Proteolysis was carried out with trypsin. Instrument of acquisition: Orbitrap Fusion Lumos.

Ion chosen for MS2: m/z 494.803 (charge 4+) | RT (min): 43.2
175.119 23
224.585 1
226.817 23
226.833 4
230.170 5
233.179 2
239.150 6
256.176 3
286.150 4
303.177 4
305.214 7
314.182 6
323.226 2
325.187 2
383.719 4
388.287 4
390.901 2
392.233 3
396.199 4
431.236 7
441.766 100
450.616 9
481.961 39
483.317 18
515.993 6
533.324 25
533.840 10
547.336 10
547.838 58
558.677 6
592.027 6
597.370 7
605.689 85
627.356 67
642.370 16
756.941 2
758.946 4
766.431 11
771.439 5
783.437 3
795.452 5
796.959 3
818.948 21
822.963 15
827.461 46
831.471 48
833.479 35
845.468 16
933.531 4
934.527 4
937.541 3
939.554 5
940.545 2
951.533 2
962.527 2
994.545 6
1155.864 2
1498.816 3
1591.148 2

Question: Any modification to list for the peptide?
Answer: Yes, specifically a TMTpro tag on the N-terminus and a TMTpro tag on K3.

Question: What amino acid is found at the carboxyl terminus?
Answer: Residue: arginine (R).

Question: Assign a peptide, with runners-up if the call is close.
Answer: (+304.21)-IDK(+304.21)EVRPVQQR, 0.99

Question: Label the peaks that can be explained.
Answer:
| m/z | ion |
|---|---|
| 175.12 | y1 |
| 256.18 | internal VR |
| 286.15 | y2-NH3 |
| 303.18 | y2 |
| 305.21 | cleaved tag |
| 314.18 | y5^2 |
| 325.19 | internal PVQ |
| 383.72 | y6-NH3^2 |
| 392.23 | y6^2 |
| 431.24 | y3 |
| 441.77 | y7^2 |
| 450.62 | b6^3 |
| 481.96 | y9^3 |
| 483.32 | b3^2 |
| 515.99 | b8^3 |
| 533.32 | b2 |
| 547.84 | b4^2 |
| 558.68 | b9^3 |
| 597.37 | b5^2 |
| 627.36 | y5 |
| 766.43 | y6-NH3 |
| 771.44 | y10-NH3^2 |
| 994.55 | y8-NH3 |

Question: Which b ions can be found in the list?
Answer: b2, b3, b4, b5, b6, b8 and b9.

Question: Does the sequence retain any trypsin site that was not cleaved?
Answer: 1; cleavage was missed after K3.

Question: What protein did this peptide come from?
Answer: Glutamine synthetase (glnA, Q6MR33), residues 448 to 458.

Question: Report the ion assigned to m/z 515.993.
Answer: The ion b8^3 gives the peak at m/z 515.993; it corresponds to the first 8 residues (IDKEVRPV), charge 3+.